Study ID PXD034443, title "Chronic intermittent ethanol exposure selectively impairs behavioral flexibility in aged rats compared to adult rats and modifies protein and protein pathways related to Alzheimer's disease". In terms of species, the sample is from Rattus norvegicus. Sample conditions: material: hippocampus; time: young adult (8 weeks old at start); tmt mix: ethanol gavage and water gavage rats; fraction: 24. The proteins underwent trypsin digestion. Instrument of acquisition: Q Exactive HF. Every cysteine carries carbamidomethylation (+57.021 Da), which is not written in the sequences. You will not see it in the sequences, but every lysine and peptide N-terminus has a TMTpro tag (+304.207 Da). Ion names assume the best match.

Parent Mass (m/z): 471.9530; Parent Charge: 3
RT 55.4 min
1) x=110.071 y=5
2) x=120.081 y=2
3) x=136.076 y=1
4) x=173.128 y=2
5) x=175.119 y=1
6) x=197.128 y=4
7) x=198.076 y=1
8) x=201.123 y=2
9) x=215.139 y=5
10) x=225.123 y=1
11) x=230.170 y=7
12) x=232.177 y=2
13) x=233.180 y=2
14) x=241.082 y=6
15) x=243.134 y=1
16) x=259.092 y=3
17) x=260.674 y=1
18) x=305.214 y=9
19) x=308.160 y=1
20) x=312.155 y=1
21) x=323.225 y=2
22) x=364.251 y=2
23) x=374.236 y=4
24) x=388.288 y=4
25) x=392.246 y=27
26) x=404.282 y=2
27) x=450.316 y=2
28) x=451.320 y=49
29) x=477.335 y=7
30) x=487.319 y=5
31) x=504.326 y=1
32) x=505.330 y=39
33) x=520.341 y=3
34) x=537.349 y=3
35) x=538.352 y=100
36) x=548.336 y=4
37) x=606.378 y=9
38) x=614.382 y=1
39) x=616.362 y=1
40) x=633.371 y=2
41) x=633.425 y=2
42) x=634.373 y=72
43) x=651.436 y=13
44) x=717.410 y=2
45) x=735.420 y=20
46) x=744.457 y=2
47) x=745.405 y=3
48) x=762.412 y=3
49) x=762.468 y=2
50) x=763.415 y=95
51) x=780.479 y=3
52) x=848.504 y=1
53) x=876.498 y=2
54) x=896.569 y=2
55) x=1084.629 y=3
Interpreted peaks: y1 +K (451.32) | y2 +S (538.35) | y3 +L (651.44) | y4 +E (780.48) | b1 +S (392.25) | b2 +L (505.33) | b3 +E (634.37) | b4 +E (763.42) | b5 +L (876.50) | y2-H2O (520.34) | y2-H2O^2+ (260.67) | y3-H2O (633.43) | y4-H2O (762.47) | b2-H2O (487.32) | b3-H2O (616.36) | b4-H2O (745.41) | a1 (364.25) | a2 (477.34) | a3 (606.38) | a4 (735.42) | a5 (848.50) | internal LS-CO (173.13) | internal LS (201.12) | internal LE-CO (215.14) | internal LE-H2O (225.12) | internal EE-H2O (241.08) | internal LE (243.13) | internal EE (259.09) | intact tag (305.21)
Candidate: SLEELSK
Confidence: confident
Formula: C50[13C]14H110N10[15N]4O20 | Theoretical neutral mass: 1412.8372 Da | Explained intensity: 88% | Bond coverage: 6 of 6 | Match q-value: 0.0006 | Observed mass: 1412.837 Da | Order not fixed by the main ion series: none